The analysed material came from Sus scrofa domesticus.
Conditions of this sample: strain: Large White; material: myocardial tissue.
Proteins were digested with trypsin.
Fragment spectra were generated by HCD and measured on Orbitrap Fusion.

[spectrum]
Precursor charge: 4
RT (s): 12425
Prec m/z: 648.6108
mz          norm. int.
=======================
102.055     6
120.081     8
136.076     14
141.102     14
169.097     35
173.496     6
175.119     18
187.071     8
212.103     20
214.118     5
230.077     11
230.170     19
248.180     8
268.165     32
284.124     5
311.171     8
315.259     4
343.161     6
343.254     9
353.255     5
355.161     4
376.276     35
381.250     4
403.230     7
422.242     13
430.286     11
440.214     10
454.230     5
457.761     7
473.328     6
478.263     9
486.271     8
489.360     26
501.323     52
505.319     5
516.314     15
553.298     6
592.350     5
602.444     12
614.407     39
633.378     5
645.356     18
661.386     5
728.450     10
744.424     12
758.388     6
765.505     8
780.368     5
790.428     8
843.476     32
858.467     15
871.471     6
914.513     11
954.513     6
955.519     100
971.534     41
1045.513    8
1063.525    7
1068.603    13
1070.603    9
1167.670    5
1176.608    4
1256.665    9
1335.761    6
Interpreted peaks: 175.119: y1 | 403.230: y3 | 516.314: y4 | 645.356: y5 | 744.424: y6 | 858.467: y7 | 955.519: y8 | 478.263: y8^2 | 1068.603: y9 | 1167.670: y10 | 1335.761: y12 | 343.254: b1 | 430.286: b2 | 501.323: b3 | 614.407: b4 | 728.450: b5 | 843.476: b6 | 914.513: b7 | 971.534: b8 | 1070.603: b9 | 1256.665: b11 | 954.513: b8-NH3 | 315.259: a1 | 473.328: a3 | 141.102: internal-PA-CO | 169.097: internal-PA | 187.071: internal-DA | 212.103: internal-PN | 214.118: internal-NV | 230.077: internal-ND | 268.165: internal-PAV | 284.124: internal-GEP | 311.171: internal-PNV | 343.161: internal-IND | 355.161: internal-GEPA | 381.250: internal-PAVI | 440.214: internal-PNVE | 553.298: internal-PNVEI | 102.055: imm E | 230.170: intact tag
Proposed sequence: [+229.1629]-ISAINDAGVGEPAVIPNVEIVER
Confidence: 99%
Molecular formula: C111[13C]4H192N29[15N]O37; Cleavages seen: 19 of 22; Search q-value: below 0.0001
Further peaks fit a co-eluting peptide: [+229.1629]-LGFNEEGSLYILK[+229.1629], 3+, precursor 647.71. Ions: 376.276: y1 | 489.360: y2 | 602.444: y3 | 661.386: b4 | 765.505: y4 | 790.428: b5 | 1063.525: b8 | 1176.608: b9